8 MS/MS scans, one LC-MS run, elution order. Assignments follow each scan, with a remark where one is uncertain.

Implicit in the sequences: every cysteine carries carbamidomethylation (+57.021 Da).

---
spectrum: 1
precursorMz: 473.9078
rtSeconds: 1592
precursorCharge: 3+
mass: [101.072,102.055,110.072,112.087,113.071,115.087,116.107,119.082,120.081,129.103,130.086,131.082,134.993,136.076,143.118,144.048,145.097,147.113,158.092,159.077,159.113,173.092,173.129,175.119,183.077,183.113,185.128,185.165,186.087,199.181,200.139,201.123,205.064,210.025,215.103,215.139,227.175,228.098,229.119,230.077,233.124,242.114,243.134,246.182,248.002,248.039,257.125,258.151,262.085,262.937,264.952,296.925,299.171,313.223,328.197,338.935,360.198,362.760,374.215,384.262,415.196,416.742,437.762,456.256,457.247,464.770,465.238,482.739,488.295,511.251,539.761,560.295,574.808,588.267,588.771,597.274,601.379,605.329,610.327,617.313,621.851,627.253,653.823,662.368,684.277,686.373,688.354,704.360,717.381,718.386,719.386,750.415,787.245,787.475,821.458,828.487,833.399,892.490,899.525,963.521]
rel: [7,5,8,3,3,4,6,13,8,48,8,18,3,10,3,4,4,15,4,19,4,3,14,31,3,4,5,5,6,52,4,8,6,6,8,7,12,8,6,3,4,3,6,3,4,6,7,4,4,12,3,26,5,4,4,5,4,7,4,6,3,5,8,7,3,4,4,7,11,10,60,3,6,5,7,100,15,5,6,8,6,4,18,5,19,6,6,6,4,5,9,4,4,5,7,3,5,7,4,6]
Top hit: IIDGGGGGGGGFRGSR (highly likely, 90%)
Fragment annotation: 112.087 imm. R-NH3; 120.081 imm. F; 158.092 y1-NH3; 175.119 y1; 199.181 a2; 227.175 b2; 230.077 int. DGG; 482.739 y11 2+; 511.251 y12 2+; 539.761 y13 2+; 588.267 y14-H2O 2+; 588.771 y14-H2O 2+ isotope; 597.274 y14 2+; 833.399 y9-NH3

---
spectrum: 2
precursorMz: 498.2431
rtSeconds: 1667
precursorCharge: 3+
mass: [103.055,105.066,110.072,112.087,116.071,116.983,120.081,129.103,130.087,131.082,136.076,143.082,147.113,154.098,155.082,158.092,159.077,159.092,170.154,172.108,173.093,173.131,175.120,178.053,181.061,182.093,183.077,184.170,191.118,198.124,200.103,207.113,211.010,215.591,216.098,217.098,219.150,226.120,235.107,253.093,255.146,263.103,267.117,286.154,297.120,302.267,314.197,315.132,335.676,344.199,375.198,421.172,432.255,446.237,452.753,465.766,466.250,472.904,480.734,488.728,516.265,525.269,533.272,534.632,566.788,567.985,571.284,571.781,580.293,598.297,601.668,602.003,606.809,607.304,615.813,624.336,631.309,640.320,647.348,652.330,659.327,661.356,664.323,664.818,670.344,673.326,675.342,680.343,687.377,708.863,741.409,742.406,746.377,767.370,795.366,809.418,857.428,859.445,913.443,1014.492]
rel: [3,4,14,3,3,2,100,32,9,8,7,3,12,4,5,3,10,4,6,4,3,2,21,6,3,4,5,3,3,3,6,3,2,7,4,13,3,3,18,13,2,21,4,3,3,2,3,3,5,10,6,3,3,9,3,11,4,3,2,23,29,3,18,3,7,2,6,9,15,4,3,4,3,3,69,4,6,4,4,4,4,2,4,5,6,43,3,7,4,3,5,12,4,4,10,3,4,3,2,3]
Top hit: FDAQTGADREVQR (highly likely, 95%)
Fragment annotation: 112.087 imm. R-NH3; 120.081 imm. F; 131.082 int. TG-CO; 158.092 y1-NH3; 159.077 int. TG; 172.108 int. AQ-CO; 175.120 y1; 200.103 int. AQ; 235.107 a2; 263.103 b2; 286.154 y2-NH3; 315.132 int. DAQ; 344.199 y5 2+; 516.265 y9 2+; 571.284 y10-H2O 2+; 571.781 y10-NH3 2+; 580.293 y10 2+; 606.809 y11-H2O 2+; 607.304 y11-NH3 2+; 615.813 y11 2+; 664.323 y12-H2O 2+; 664.818 y12-NH3 2+; 673.326 y12 2+; 913.443 y8-NH3; 1014.492 y9-NH3

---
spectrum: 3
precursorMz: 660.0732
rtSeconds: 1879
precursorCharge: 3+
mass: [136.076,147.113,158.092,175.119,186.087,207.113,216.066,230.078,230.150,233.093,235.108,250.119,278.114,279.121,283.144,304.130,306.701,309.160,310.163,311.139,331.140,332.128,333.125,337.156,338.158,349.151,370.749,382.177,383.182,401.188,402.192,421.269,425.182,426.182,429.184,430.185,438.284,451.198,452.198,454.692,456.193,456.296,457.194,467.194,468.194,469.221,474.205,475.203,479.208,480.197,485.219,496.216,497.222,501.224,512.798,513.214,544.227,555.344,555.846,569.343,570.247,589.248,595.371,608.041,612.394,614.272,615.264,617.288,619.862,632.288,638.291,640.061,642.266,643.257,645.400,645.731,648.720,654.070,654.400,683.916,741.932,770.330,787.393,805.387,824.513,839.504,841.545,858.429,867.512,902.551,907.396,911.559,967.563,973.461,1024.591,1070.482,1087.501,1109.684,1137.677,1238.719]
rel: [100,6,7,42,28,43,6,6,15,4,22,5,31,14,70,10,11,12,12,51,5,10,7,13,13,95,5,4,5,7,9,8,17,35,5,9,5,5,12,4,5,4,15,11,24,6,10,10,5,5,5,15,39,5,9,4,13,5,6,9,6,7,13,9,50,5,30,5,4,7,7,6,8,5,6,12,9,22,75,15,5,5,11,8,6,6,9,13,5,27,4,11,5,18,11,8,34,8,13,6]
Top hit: KVLRDNIQGITKPAIRR (almost certain, 99%)
Fragment annotation: 158.092 y1-NH3; 175.119 y1; 306.701 b5 2+; 370.749 y6 2+; 421.269 y7 2+; 438.284 int. PAIR; 512.798 b9 2+; 569.343 b10 2+; 595.371 y5-NH3; 612.394 b5; 619.862 b11 2+; 654.070 precursor-H2O 3+; 654.400 precursor-NH3 3+; 683.916 b12 2+; 824.513 b15 2+; 839.504 b7; 841.545 y7; 867.512 y15-NH3 2+; 902.551 b16 2+; 967.563 b8; 1024.591 b9; 1109.684 a10; 1137.677 b10; 1238.719 b11

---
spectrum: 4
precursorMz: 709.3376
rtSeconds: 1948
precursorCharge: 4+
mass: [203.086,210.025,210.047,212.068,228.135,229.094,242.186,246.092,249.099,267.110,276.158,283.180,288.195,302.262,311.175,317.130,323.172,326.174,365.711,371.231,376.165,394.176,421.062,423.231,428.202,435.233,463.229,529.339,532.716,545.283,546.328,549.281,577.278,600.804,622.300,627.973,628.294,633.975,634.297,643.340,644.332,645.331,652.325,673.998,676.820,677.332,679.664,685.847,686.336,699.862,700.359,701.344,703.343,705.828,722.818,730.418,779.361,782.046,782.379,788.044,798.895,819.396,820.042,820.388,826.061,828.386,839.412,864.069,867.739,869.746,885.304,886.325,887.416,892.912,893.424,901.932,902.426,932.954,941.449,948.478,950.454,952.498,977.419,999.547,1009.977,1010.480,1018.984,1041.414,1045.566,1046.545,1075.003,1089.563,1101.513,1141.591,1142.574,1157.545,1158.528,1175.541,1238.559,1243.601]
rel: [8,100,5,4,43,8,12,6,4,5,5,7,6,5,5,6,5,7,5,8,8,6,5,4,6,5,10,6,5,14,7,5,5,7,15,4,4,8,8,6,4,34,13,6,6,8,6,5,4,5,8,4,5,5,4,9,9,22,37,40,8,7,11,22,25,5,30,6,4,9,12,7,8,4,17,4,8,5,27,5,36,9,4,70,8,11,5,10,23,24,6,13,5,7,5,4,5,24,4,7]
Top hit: GVAM(ox)NPVEHPFGGGNHQHIGHPSTANR (about even, 50%); or GVAMNPVEHPFGGGNH(ox)QHIGHPSTANR (less likely, 35%); or something unlisted (less likely, 15%)
The site of the modification is ambiguous.
Fragment annotation, taking the likeliest candidate: 228.135 b3; 229.094 int. GGN; 311.175 b4-CH4SO; 323.172 y6 2+; 326.174 int. PVE; 463.229 int. PVEH; 545.283 y10 2+; 600.804 y11-NH3 2+; 628.294 b18 3+; 645.331 y6; 782.379 y7; 820.388 y16 2+; 839.412 y8; 869.746 y24 3+; 887.416 b26 3+; 893.424 y25 3+; 952.498 y9; 1089.563 y10

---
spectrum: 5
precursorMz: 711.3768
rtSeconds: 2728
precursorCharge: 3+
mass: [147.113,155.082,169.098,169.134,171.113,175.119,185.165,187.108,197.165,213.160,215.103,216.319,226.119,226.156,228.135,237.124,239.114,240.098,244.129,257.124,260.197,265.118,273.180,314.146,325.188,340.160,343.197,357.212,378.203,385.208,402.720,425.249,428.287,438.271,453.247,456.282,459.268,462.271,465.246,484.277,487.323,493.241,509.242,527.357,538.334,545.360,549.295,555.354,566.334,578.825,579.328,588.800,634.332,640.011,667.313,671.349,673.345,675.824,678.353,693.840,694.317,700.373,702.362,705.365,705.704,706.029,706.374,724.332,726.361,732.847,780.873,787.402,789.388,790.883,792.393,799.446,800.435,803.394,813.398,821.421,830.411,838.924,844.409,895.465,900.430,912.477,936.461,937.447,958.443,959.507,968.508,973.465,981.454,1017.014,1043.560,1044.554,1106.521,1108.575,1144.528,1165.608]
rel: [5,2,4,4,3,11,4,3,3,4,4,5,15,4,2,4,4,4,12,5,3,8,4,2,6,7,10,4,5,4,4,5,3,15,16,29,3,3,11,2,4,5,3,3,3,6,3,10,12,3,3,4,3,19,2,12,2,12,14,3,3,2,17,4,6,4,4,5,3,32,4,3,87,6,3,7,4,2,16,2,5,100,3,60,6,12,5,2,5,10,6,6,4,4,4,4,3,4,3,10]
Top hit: VDKLVLNCSVGE(me)SGDRLTR (more likely than not, 65%); or VDKLVLNCSVGESGDR(me)LTR (less likely, 30%)
The site of the modification is ambiguous.
Fragment annotation, taking the likeliest candidate: 175.119 y1; 185.165 int. LV-CO; 187.108 a2; 213.160 int. LV; 215.103 b2; 228.135 int. LN; 244.129 int. DK; 273.180 y4 2+; 325.188 b3-H2O; 343.197 b3; 357.212 int. DKL; 402.720 y7 2+; 428.287 a4; 438.271 b4-H2O; 456.282 b4; 465.246 y8-H2O 2+; 527.357 a5; 555.354 b5; 640.011 y17 3+; 667.313 y12-NH3 2+; 675.824 y12 2+; 678.353 y18 3+; 700.373 y6-NH3; 705.365 precursor-H2O 3+; 705.704 precursor-NH3 3+; 724.332 y13-NH3 2+; 732.847 y13 2+; 780.873 y14-NH3 2+; 787.402 y7-NH3; 789.388 y14 2+; 830.411 y15-NH3 2+; 838.924 y15 2+; 895.465 y16 2+; 959.507 y17 2+

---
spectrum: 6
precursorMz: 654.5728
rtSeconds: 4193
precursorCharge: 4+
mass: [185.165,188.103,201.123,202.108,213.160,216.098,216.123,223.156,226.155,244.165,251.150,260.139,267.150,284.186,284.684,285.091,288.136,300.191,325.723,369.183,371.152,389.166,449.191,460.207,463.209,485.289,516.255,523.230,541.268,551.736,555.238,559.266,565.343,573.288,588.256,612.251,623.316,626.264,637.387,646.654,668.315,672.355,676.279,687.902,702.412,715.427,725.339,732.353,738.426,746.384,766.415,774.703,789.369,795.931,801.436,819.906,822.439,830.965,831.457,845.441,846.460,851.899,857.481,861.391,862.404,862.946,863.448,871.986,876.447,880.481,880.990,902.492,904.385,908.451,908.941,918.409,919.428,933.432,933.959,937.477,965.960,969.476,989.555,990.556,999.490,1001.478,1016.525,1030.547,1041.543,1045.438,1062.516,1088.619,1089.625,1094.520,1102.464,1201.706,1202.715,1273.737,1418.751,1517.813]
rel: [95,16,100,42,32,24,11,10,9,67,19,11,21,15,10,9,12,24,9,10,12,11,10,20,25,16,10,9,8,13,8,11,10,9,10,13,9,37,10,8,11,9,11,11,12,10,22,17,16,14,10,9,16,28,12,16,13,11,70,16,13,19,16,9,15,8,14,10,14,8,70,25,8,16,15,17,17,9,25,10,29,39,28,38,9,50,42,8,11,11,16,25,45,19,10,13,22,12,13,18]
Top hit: VINTWADIINRADLGM(ox)EVM(ox)HER (highly likely, 85%); or something unlisted (less likely, 15%)
Fragment annotation: 185.165 a2; 213.160 b2; 588.256 y4; 819.906 y14-CH4SO 2+; 851.899 y14 2+; 876.447 y15-CH4SO 2+; 908.451 y15 2+; 933.959 y16-CH4SO 2+; 965.960 y16 2+; 969.476 y17-CH4SO 2+; 1001.478 y17 2+; 1062.516 y18-CH4SO 2+; 1094.520 y18 2+
Another precursor seems to contribute: SIVADTTAIVSSLHHALPK/3 at m/z 654.03, with 201.123 b2; 244.165 y2; 300.191 b3; 565.343 y5; 989.555 y9; 1088.619 y10; 1201.706 y11

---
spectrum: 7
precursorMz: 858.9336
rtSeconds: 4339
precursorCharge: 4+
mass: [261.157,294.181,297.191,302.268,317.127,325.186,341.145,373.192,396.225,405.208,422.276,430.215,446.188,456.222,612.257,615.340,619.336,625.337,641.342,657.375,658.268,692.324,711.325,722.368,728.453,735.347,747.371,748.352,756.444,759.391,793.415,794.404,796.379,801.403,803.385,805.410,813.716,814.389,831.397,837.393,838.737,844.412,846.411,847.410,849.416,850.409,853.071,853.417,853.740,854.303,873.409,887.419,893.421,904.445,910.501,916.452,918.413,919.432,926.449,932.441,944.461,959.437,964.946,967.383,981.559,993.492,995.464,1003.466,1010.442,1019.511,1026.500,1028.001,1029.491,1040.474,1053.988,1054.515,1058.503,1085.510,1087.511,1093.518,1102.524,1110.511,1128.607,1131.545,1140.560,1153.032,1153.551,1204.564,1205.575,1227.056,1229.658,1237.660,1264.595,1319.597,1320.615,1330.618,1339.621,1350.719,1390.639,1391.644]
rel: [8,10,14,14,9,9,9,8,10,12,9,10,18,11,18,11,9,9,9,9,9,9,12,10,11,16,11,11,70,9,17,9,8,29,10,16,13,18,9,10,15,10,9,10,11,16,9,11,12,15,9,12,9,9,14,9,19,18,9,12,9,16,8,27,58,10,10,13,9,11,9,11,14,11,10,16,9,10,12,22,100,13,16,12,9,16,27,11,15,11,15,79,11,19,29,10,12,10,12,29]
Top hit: KVVICGVPGAFTPTCD(me)DNHLPSFIANADKFK (about even, 50%); or KVVICGVPGAFTPTCDD(me)NHLPSFIANADKFK (about even, 50%)
The site of the modification is ambiguous.
Fragment annotation, taking the likeliest candidate: 294.181 y2; 317.127 int. CGV; 325.186 int. VPGA; 373.192 int. VIC; 422.276 y3; 615.340 b12 2+; 619.336 y11 2+; 657.375 b6; 728.453 a7; 735.347 y19 3+; 756.444 b7; 793.415 y7; 794.404 b15 2+; 850.409 b16-NH3 2+; 904.445 b25 3+; 910.501 b9; 916.452 b17 2+; 964.946 b18-NH3 2+; 981.559 b10; 1003.466 y17 2+; 1053.988 y18 2+; 1093.518 y19-H2O 2+; 1102.524 y19 2+; 1128.607 b11; 1153.032 y20 2+; 1229.658 b12; 1237.660 y11; 1330.618 y24-NH3 2+; 1350.719 y12

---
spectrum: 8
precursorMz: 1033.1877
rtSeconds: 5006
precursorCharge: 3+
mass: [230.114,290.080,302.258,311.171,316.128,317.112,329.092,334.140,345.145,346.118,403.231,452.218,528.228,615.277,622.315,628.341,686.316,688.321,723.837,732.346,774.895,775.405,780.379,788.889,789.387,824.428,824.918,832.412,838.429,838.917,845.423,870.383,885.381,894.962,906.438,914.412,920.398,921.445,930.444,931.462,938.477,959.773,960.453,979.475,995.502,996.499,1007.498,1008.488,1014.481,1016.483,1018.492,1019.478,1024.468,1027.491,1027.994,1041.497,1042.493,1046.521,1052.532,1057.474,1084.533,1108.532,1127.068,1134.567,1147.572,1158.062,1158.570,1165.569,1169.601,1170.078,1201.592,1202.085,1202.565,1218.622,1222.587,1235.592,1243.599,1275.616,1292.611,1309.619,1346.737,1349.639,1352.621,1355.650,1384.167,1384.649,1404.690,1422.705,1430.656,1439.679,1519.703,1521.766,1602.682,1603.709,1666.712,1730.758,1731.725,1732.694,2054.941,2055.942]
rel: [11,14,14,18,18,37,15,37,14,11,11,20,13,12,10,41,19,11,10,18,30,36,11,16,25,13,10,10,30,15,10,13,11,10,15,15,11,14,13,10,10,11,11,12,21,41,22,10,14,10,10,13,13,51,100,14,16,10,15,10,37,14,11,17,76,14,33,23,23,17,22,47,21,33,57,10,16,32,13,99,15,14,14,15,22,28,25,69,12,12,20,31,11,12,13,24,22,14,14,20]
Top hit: CDVDIR(me)KDLYGNIVLSGGTTMFPGIGER (about even, 55%); or CDVDIRK(me)DLYGNIVLSGGTTMFPGIGER (about even, 40%)
The site of the modification is ambiguous.
Fragment annotation, taking the likeliest candidate: 316.128 int. TTM-H2O; 334.140 int. TTM; 628.341 y6; 723.837 b12-NH3 2+; 732.346 b12 2+; 775.405 y7; 780.379 b13-NH3 2+; 788.889 b13 2+; 789.387 b13 2+ isotope; 838.429 b14 2+; 894.962 b15 2+; 906.438 y8; 938.477 b16 2+; 995.502 b18 2+; 1007.498 y9; 1016.483 b8; 1027.491 precursor-NH3 3+; 1108.532 y10; 1147.572 y11-H2O; 1165.569 y11; 1222.587 y12; 1235.592 b22 2+; 1275.616 b10-NH3; 1292.611 b10; 1309.619 y13; 1349.639 b11; 1404.690 y14-H2O; 1422.705 y14; 1521.766 y15

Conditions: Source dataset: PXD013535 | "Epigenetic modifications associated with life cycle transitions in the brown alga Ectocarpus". Origin (species): Ectocarpus siliculosus. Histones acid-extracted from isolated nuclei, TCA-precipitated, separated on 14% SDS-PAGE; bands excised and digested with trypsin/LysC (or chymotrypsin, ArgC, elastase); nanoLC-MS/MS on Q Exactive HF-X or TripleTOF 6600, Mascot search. Recorded for this sample: strain: Ec32; material: histones from isolated nuclei; extract: acid-extracted histones, SDS-PAGE gel band, protease digest. The enzyme used for digestion was trypsin. Measured on Q Exactive HF-X (HCD).